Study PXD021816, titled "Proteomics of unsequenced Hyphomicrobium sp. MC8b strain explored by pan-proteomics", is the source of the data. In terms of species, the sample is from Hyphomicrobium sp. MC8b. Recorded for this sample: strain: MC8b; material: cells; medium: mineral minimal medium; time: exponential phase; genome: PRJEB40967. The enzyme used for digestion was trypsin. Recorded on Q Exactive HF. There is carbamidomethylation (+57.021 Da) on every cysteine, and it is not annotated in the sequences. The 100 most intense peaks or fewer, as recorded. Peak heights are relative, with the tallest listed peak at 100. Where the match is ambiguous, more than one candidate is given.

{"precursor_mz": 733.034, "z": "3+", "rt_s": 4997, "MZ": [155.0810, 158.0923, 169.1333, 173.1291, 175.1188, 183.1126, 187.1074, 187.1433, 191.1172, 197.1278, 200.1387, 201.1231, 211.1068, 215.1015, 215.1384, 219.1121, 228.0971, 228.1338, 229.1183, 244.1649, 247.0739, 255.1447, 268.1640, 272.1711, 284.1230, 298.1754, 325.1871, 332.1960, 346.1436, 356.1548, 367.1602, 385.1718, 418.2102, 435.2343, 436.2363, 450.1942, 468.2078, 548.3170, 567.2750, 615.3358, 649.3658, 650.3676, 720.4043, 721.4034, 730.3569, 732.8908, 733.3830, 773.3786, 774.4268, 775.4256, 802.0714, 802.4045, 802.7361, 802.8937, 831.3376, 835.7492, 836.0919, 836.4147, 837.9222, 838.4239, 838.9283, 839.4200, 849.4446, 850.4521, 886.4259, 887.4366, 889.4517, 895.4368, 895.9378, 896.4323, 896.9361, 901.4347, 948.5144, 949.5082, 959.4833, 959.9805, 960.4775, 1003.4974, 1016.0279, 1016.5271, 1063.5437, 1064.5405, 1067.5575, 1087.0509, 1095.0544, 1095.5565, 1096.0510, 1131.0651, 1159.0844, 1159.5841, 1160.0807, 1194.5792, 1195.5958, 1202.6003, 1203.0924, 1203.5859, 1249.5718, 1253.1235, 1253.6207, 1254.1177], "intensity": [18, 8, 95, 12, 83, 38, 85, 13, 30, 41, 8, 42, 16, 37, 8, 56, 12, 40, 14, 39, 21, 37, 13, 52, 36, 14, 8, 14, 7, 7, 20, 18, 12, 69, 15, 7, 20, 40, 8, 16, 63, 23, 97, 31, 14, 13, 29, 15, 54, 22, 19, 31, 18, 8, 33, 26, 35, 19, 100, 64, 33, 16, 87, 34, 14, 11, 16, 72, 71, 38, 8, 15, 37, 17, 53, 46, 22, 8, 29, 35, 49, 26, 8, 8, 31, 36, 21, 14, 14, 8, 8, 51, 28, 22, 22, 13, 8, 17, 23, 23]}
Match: FAIAP[Oxidation]GETTVMDVEATLYPR 0.99
Mods: oxidation on P5
Cleavages seen: 12 of 19
Protein: Glucans biosynthesis protein (SAMN04488557_3724, A0A1I7NV53)
Observed mass: 2196.080 Da
Residues the ladder does not order: F1-A2, A4-V10
Fragment matches: y1 +R = 175.1188; y2 +P = 272.1711; y3 +Y = 435.2343; y4 +L = 548.3170; y5 +T = 649.3658; y5(2+) = 325.1871; y6 +A = 720.4043; y7 +E = 849.4446; y8 +V = 948.5144; y9 +D = 1063.5437; y10 +M = 1194.5792; b2 +FA = 219.1121; b3 +I = 332.1960; b12 = 1249.5718; y1-NH3 = 158.0923; y2-NH3 = 255.1447; y3-NH3 = 418.2102; b9-H2O = 886.4259; a2 = 191.1172; internal-IAP[Oxidation] = 298.1754; internal-VMD = 346.1436; y3 iso1 = 436.2363; y5 iso1 = 650.3676; y6 iso1 = 721.4034; y7 iso1 = 850.4521; b9-H2O iso1 = 887.4366; y9 iso1 = 1064.5405